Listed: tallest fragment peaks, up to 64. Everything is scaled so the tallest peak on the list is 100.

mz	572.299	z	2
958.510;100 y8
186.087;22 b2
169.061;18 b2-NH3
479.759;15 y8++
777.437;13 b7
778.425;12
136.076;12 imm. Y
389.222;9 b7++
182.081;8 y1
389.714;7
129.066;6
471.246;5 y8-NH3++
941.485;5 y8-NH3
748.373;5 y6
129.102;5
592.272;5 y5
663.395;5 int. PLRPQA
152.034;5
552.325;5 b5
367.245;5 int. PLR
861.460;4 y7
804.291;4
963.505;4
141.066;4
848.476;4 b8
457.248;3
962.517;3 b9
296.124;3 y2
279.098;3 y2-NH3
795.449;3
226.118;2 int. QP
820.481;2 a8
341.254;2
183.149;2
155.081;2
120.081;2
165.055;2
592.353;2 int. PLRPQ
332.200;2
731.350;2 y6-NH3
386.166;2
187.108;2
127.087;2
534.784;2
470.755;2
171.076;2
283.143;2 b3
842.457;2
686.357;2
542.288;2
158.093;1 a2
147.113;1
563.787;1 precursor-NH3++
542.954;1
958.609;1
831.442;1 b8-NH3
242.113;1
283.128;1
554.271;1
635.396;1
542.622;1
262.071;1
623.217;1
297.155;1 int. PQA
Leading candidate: GQPLRPQANY - 99%
Formula: C50H78N16O15 | Backbone bonds with an ion: 7 of 9 | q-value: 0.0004 | From protein: Erbin (ERBIN, Q96RT1) | Residues the ladder does not order: G1-Q2, P6-Q7

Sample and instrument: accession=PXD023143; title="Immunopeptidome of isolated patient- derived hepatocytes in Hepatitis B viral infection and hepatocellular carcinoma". The biological source of the sample is Homo sapiens. Sample details: extract: HLA-I bound peptides (immunoprecipitation). The peptides were analyzed without enzymatic digestion. Instrument = Orbitrap Fusion Lumos; fragmentation = HCD.